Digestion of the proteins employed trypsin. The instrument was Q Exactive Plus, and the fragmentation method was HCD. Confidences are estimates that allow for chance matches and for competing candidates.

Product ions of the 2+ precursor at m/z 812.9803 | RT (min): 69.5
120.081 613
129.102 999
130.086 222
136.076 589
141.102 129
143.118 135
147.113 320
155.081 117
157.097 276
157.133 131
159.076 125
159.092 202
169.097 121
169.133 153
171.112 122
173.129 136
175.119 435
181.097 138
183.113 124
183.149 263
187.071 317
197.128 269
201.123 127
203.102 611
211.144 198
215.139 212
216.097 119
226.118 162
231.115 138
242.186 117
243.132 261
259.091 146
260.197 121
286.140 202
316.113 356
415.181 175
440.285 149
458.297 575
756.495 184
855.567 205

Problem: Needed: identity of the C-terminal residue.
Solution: Lysine [K].

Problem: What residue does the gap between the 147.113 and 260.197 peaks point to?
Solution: The spacing of 113.084 matches leucine or isoleucine (L/I), whose residue mass is 113.084.

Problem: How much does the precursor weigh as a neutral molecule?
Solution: 1623.946 Da, i.e. (m/z − 1.00728) × 2.

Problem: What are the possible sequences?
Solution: VGEEIEIVGLKPTLK
Match confidence: 0.99

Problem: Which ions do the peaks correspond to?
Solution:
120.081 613 ?
129.102 999 a(2)+
130.086 222 y(1)-NH3+
136.076 589 ?
141.102 129 ?
143.118 135 ?
147.113 320 y(1)+
155.081 117 ?
157.097 276 b(2)+
157.133 131 ?
159.076 125 ?
159.092 202 ?
169.097 121 ?
169.133 153 ?
171.112 122 ?
173.129 136 ?
175.119 435 ?
181.097 138 ?
183.113 124 ?
183.149 263 ?
187.071 317 ?
197.128 269 ?
201.123 127 ?
203.102 611 ?
211.144 198 ?
215.139 212 ?
216.097 119 ?
226.118 162 ?
231.115 138 ?
242.186 117 y(2)-H2O+
243.132 261 ?
259.091 146 ?
260.197 121 y(2)+
286.140 202 b(3)+
316.113 356 int(GEE)
415.181 175 b(4)+
440.285 149 y(4)-H2O+
458.297 575 y(4)+
756.495 184 y(7)+
855.567 205 y(8)+

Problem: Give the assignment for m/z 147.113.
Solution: Ion y(1)+ is the peak at m/z 147.113: the last residue (K), charge 1+.